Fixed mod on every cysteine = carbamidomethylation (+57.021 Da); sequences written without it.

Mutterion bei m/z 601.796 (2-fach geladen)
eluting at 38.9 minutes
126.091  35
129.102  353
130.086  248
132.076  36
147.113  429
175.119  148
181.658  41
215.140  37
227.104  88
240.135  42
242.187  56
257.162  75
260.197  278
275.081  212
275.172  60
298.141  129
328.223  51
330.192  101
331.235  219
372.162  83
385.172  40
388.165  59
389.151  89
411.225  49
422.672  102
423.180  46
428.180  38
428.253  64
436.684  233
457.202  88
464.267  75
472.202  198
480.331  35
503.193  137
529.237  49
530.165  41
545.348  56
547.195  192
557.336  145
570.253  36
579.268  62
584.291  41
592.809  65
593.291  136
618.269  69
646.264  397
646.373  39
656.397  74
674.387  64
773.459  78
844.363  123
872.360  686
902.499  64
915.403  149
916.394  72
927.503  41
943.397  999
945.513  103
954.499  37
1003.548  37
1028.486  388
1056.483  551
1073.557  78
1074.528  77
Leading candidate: CDRDVPEALK (99%)
Calculated monoisotopic mass: 1201.5761 Da
Backbone bonds with an ion: 7 of 9
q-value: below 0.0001
Protein: CTP synthase (pyrG, P9WHK7)
Location: 224-233
Species: Mycobacterium tuberculosis
Measured neutral mass: 1201.577 Da
Order not fixed by the main ion series: C1-D2, R3-D4
Identified fragments: {"y1": 147.11, "y2": 260.20, "y3": 331.24, "y5": 557.34, "y6": 656.40, "y8^2": 464.27, "b4": 547.20, "b5": 646.26, "b6^2": 372.16, "b7": 872.36, "b7^2": 436.68, "b8": 943.40, "b8^2": 472.20, "b9": 1056.48, "y1-H2O": 129.10, "y1-NH3": 130.09, "y2-H2O": 242.19, "b4-NH3": 530.17, "a5": 618.27, "a7": 844.36, "a8": 915.40, "a9": 1028.49, "int(PE)": 227.10, "int(PEA)": 298.14, "int(PEAL)": 411.23}

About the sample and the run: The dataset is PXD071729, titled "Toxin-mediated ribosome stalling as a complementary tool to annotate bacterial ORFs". Derived from Mycobacterium tuberculosis H37Rv. Proteins were digested with trypsin. The instrument in this experiment was Orbitrap Eclipse.